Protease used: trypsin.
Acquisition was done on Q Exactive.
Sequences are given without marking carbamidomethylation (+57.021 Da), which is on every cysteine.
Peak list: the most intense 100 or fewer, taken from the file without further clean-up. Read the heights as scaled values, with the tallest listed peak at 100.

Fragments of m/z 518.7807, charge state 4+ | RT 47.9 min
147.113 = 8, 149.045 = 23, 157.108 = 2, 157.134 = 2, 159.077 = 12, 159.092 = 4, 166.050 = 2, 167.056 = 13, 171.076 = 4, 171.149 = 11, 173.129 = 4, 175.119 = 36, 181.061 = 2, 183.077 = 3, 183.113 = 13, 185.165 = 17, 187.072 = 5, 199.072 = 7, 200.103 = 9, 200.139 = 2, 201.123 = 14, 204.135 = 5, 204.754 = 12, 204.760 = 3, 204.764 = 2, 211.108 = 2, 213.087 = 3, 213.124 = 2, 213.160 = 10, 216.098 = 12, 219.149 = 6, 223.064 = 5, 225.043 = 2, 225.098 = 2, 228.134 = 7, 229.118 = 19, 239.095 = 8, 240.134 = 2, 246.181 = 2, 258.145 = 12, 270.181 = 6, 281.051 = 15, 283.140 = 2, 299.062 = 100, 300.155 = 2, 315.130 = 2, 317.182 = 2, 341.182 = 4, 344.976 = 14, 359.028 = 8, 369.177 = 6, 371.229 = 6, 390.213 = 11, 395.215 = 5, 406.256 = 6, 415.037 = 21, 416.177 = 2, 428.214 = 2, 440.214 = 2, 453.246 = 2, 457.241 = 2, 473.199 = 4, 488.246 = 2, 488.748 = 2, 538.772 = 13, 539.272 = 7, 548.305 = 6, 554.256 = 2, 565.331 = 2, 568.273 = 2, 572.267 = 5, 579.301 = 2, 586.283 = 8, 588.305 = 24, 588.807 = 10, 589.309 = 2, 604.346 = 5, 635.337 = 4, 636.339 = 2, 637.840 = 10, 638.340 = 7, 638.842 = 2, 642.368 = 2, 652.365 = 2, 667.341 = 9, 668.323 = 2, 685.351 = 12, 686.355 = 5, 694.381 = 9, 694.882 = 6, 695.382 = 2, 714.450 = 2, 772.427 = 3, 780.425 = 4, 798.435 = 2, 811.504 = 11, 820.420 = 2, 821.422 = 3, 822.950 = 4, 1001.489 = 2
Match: IDAQTGVLVVTGEHSPHRR
Chance of being right: 0.99
Modified residues: none
Elemental formula: C88H146N30O28
Mass error: +0.7 ppm
Matched intensity: 38%
Neutral mass: 2071.094 Da
Residues the ladder does not order: I1-D2, G12-E13, P16-R18
Marked peaks:
157.108 y1-H2O
175.119 y1
201.123 a2
211.108 b2-H2O
229.118 b2
240.134 int. TGV-H2O
258.145 int. TGV
270.181 int. GVL
300.155 b3
315.130 int. DAQ
371.229 int. TGVL
395.215 y6++
416.177 int. DAQT
428.214 b4
488.246 y8++
488.748 y8++ 13C
538.772 y9++
539.272 y9++ 13C
548.305 y4-NH3
565.331 y4
568.273 b6-H2O
579.301 y10-H2O++
586.283 b6
588.305 y10++
588.807 y10++ 13C
589.309 y10++ 13C2
635.337 y5-NH3
636.339 y5-NH3 13C
637.840 y11++
638.340 y11++ 13C
638.842 y11++ 13C2
652.365 y5
667.341 b7-H2O
668.323 b7-NH3
685.351 b7
686.355 b7 13C
694.381 y12++
694.882 y12++ 13C
695.382 y12++ 13C2
772.427 y14++
780.425 b8-H2O
798.435 b8
822.950 y15++